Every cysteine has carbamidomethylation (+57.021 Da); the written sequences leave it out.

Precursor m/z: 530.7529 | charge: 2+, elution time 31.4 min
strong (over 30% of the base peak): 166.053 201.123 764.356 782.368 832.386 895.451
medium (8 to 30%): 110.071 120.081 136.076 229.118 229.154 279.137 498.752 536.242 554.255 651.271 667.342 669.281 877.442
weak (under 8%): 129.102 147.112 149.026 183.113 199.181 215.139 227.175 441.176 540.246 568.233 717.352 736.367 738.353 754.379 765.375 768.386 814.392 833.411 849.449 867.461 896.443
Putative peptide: DLDSHTLIM[+15.9949]
How sure: confident
Lower-ranked matches: none close
PTMs: oxidation on M9
Chemical formula: C44H73N11O17S
Theoretical neutral mass: 1059.4907 Da
Mass error: +0.6 ppm
Matched intensity: 81%
Bond coverage: 6 of 8
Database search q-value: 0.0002
Observed mass: 1059.491 Da
Peak assignments: {"166.053": "y1", "201.123": "a2", "782.368": "b7", "764.356": "b7-H2O", "895.451": "b8", "832.386": "y7", "669.281": "b6", "279.137": "y2", "229.118": "b2", "498.752": "prec-CH4SO(2+)", "651.271": "b6-H2O", "877.442": "b8-H2O", "110.071": "H immonium", "227.175": "internal LI", "867.461": "a8", "441.176": "internal DSHT", "568.233": "b5", "768.386": "y7-CH4SO", "717.352": "y6", "215.139": "y2-CH4SO", "896.443": "b8 iso1", "754.379": "a7", "540.246": "a5", "199.181": "internal LI-CO"}

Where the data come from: Experimental condition: run type: standard; material: synthetic tryptic peptide pool. Measured on Orbitrap Fusion ETD (HCD). Sample: chemically synthesised peptides.